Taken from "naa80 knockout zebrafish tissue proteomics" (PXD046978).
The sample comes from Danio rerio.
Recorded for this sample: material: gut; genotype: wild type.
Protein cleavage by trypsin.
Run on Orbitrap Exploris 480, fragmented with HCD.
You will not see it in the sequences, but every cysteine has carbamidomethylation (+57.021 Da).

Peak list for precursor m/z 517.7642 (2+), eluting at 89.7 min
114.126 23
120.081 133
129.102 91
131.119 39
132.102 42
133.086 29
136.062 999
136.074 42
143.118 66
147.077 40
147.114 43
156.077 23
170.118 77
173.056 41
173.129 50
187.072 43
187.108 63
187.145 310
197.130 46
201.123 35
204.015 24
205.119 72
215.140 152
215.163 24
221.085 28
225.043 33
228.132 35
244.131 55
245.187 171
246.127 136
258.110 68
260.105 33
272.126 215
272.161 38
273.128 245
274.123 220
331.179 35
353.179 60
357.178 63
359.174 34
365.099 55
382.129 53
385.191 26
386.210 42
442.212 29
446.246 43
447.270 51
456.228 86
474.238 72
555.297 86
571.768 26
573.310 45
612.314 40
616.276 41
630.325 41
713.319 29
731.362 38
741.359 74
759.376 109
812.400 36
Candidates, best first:
* TIMGAVGEAVS [99%]
Chemical formula: C43H75N11O16S
Error: +2.4 ppm
Explained intensity: 30%
Cleavages seen: 6 of 10
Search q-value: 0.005
From protein: Hemoglobin subunit alpha (hbaa1, Q803Z5)
Location: 63-73
Organism: Danio rerio
Explained peaks:
y2-H2O	187.11
a2	187.15
b2-H2O	197.13
y2	205.12
b2	215.14
int GEA	258.11
int MGA	260.11
int AVGE	357.18
int MGAV	359.17
b4-H2O	385.19
a5	446.25
b5-H2O	456.23
b5	474.24
b6-H2O	555.30
b6	573.31
b7-H2O	612.31
b7	630.33
b8-H2O	741.36
b8	759.38
b9-H2O	812.40